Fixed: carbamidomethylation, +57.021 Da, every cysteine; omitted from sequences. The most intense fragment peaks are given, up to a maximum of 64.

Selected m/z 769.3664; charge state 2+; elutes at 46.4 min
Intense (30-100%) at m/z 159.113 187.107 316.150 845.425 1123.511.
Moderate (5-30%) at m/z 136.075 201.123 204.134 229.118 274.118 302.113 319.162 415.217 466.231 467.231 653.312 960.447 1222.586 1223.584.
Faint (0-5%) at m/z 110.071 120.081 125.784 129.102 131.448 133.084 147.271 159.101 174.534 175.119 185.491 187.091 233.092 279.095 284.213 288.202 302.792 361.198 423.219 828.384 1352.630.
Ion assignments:
y1 +R	175.119
y2 +W	361.198
y7	845.425
y7^2	423.219
y8 +D	960.447
y9 +Y	1123.511
y10 +V	1222.586
b2 +SV	187.107
b3 +E	316.150
b4 +V	415.217
a2	159.113
int(VE-CO)	201.123
int(VE)	229.118
int(YD)	279.095
imm. Y	136.075
y10+i	1223.584
Top candidate: SVEVYDPTTNAWR (prob. 99%)
Modifications: none | Calculated monoisotopic mass: 1536.7209 Da | Matched intensity: 74% | Bond coverage: 7 of 12 | Protein: Kelch-like protein 2 (KLHL2, O95198) | Location: 512-524 | Order taken from the database: S1-V2, P7-A11

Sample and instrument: This sample is of Homo sapiens origin. Digestion was done with trypsin. MS/MS fragmentation: HCD.